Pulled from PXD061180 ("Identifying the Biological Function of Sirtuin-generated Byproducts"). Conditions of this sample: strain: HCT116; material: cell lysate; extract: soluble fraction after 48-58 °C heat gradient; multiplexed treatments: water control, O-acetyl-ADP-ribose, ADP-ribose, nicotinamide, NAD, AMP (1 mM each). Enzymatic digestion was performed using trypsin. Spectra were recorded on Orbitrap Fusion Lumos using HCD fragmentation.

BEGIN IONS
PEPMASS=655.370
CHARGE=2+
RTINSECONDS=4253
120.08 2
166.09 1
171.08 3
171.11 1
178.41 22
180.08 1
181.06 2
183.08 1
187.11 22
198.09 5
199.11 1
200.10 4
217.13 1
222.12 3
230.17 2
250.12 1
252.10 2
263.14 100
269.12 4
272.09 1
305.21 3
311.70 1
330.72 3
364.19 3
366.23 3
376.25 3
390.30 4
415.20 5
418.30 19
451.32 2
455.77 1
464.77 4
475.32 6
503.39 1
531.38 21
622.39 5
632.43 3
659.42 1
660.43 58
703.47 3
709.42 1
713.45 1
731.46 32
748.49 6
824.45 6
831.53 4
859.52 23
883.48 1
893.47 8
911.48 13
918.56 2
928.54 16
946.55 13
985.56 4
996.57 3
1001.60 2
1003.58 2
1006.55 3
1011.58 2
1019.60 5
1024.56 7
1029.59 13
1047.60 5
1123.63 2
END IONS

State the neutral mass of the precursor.
1308.725 Da, which is the difference m/z − 1.00728 multiplied by 2.

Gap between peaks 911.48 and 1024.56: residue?
The spacing of 113.08 matches leucine or isoleucine (L/I), whose residue mass is 113.08.

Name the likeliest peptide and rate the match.
[TMTpro]-AVFSDSLVPA (0.99)

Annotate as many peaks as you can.
120.08 immonium F, 187.11 y2, 305.21 intact tag, 376.25 b1, 475.32 b2, 622.39 b3, 709.42 b4, 824.45 b5, 883.48 a6, 893.47 b6-H2O, 911.48 b6, 996.57 a7, 1006.55 b7-H2O, 1024.56 b7, 1123.63 b8

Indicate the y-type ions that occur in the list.
y2.

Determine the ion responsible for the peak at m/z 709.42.
That peak, m/z 709.42, is b4: the first 4 residues (AVFS), charge 1+.

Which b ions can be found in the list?
b1, b2, b3, b4, b5, b6, b7 and b8.